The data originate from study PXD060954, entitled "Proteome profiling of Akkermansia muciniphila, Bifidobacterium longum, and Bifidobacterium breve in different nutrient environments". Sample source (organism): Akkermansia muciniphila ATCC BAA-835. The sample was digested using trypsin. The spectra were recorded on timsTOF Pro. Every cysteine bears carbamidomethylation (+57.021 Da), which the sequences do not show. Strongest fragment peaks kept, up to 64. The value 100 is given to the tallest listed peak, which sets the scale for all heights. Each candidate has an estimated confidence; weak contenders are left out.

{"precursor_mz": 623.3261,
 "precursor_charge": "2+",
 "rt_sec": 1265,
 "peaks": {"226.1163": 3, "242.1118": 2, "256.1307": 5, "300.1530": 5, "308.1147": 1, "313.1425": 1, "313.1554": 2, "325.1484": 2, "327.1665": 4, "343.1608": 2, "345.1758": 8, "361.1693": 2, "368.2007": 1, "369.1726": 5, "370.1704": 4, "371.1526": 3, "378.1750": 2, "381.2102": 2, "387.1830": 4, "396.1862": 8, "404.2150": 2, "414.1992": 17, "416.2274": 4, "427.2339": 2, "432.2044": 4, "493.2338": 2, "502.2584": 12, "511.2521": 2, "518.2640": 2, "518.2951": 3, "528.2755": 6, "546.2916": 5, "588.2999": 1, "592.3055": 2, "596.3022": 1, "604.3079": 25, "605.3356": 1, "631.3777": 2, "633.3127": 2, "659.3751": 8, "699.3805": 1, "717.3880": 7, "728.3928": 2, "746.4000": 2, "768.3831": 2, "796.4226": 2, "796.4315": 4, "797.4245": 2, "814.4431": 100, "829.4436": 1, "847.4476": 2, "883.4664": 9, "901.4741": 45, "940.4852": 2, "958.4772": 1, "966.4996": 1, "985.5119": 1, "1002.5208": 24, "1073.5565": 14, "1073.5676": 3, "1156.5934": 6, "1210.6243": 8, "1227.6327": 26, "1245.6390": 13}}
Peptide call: ATATSPLTSFLH, almost certain, 99%
Modified residues: none
Share of listed intensity explained: 67%
Backbone bonds with an ion: 7 of 11
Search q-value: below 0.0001
From protein: Thiazole synthase (thiG, B2UQ18)
Position in protein: 249-260
Observed mass: 1244.638 Da
Peak annotations: 226.12 is b3-18, 327.17 is b4-18, 345.18 is b4, 361.17 is int TATS, 404.22 is a5, 414.20 is b5-18, 416.23 is y3, 432.20 is b5, 511.25 is b6-18, 528.28 is y10-18^2+, 546.29 is int PLTSF, 604.31 is y5, 659.38 is int PLTSFL, 699.38 is y6-18, 717.39 is y6, 796.43 is y7-18, 814.44 is y7, 883.47 is y8-18, 901.47 is y8, 1002.52 is y9, 1073.57 is y10, 1156.59 is y11-18, 1245.64 is precursor